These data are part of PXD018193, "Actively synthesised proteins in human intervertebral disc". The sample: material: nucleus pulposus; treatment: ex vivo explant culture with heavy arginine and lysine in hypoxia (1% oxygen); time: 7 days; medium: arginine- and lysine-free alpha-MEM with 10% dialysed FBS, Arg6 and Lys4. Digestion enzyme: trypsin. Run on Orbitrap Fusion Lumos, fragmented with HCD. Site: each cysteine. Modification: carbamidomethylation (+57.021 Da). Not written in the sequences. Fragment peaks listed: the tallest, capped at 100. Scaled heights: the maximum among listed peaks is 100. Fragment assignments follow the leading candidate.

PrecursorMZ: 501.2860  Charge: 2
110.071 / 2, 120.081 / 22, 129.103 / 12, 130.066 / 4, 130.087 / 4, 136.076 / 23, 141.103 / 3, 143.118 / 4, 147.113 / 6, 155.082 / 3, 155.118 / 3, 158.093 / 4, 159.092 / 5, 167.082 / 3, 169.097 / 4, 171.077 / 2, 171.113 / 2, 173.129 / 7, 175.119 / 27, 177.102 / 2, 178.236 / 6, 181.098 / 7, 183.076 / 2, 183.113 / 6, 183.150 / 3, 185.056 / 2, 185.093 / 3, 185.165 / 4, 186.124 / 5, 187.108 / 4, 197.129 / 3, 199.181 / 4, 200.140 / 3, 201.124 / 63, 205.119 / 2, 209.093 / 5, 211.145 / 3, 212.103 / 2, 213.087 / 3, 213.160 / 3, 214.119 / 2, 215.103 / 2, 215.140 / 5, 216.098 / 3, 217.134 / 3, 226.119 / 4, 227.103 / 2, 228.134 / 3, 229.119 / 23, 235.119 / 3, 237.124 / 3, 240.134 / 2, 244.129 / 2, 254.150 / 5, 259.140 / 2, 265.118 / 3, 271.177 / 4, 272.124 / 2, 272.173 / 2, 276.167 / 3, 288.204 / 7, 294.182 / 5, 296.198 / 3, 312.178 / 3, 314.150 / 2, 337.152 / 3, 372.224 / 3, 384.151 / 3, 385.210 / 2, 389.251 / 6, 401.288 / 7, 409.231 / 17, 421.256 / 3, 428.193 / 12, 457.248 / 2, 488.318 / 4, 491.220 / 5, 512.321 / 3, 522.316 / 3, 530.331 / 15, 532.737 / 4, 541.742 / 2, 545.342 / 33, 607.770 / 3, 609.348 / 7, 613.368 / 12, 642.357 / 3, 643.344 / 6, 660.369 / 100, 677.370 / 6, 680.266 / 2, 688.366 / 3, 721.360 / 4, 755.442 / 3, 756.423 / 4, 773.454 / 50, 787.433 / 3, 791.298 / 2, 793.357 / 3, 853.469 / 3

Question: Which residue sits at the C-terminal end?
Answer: Arginine (R)

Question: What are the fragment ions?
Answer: 175.119 = y1, 276.167 = y2, 389.251 = y3, 488.318 = y4, 545.342 = y5, 660.369 = y6, 773.454 = y7, 229.119 = b2, 158.093 = y1-NH3, 259.140 = y2-NH3, 372.224 = y3-NH3, 642.357 = y6-H2O, 643.344 = y6-NH3, 755.442 = y7-H2O, 756.423 = y7-NH3, 201.124 = a2, 185.165 = internal-VL-CO, 197.129 = internal-LT-H2O, 213.160 = internal-VL, 215.140 = internal-LT, 272.124 = internal-DGV, 385.210 = internal-IDGV

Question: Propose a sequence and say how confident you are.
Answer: DLIDGVLTR
Confidence in the match: confident

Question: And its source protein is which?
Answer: Glia-derived nexin (SERPINE2, P07093), residues 172 to 180.

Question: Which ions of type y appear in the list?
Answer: y1, y2, y3, y4, y5, y6 and y7.

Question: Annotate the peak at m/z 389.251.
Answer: The ion at m/z 389.251 is y3, corresponding to the last 3 residues (LTR), charge 1+.

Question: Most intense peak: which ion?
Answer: The ion y6 gives the peak at m/z 660.369; it corresponds to the last 6 residues (DGVLTR), charge 1+.